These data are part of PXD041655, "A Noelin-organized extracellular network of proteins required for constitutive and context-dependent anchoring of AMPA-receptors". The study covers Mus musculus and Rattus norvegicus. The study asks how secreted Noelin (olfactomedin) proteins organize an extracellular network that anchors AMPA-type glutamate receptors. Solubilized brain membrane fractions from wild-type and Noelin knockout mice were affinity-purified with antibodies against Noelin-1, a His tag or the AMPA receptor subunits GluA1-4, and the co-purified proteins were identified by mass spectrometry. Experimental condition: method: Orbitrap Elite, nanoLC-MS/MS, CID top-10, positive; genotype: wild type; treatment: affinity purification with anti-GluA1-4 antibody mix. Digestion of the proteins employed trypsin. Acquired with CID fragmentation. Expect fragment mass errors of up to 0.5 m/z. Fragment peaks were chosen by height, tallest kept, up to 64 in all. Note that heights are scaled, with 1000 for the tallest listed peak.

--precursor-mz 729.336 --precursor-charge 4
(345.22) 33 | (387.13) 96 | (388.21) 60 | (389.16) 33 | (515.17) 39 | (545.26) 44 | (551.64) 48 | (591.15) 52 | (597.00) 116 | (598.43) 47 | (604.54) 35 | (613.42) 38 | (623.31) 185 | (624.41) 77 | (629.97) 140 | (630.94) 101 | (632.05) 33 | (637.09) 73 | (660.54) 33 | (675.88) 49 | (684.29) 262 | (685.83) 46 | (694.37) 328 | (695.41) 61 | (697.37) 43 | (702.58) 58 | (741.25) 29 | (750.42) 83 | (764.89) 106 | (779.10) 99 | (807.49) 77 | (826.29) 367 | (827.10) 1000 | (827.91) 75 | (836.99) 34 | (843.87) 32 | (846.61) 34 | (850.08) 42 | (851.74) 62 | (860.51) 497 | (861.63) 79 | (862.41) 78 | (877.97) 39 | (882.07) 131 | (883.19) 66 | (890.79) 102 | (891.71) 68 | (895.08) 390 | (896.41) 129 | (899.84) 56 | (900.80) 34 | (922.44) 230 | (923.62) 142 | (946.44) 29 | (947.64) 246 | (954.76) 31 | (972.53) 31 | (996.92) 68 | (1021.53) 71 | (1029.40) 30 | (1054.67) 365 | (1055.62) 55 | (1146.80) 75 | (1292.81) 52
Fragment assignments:
y10(2+)	598.43
y5	623.31
y5 M+1	624.41
b11(2+)	685.83
y6	694.37
y6 M+1	695.41
b12(2+)	750.42
b13(2+)	779.10
y7	807.49
b14(2+)	860.51
y8 or b8	922.44
b15(2+)	947.64
y9	1021.53
b17(2+)	1054.67
Matches:
* NHEQLEGNERYEGYC(pam)VDLAYEIAK - 90%
Molecular formula: C126H188N34O44S
Calculated mass: 2913.3239 Da
Matched intensity: 33%
Cleavages seen: 8 of 23
Order not fixed by the main ion series: N1-Y11, V16-D17, Y20-K24